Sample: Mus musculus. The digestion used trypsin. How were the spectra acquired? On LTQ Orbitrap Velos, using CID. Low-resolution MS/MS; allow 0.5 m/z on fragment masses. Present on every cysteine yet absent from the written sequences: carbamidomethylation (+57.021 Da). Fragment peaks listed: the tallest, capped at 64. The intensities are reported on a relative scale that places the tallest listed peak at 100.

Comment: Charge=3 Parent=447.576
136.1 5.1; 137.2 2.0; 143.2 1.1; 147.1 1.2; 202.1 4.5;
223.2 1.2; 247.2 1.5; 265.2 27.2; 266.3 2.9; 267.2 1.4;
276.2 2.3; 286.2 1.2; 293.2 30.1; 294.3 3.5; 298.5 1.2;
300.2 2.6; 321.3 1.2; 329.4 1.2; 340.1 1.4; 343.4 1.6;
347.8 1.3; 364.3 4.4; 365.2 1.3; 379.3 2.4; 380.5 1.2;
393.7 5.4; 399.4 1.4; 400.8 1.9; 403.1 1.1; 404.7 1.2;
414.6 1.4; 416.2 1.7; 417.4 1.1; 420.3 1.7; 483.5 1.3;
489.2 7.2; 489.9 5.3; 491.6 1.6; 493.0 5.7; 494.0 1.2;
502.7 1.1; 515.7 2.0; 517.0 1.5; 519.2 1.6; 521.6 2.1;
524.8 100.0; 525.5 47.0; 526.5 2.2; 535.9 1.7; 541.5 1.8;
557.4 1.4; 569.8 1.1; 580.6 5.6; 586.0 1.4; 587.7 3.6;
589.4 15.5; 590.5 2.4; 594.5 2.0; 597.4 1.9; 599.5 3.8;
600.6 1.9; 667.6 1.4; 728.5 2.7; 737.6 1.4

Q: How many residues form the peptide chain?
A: 11 residues.

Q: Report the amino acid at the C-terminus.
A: Arginine, i.e. R.

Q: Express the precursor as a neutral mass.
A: Neutral mass: 1339.706 Da; formula: (m/z − 1.00728) × 3.

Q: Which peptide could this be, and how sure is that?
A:
1. YEALK[Label:13C(6)15N(2)]EPM[Oxidation]VAR[Label:13C(6)15N(4)], 0.98

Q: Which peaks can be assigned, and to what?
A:
599.5: y(5)
300.2: y(5)++
728.5: y(6)
524.8: y(9)++
589.4: y(10)++
293.2: b(2)
364.3: b(3)
265.2: a(2)
365.2: b(3) isotope
600.6: y(5) isotope

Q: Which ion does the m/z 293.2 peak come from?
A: m/z 293.2 is assigned as b(2), that is, the first 2 residues (YE), charge 1+.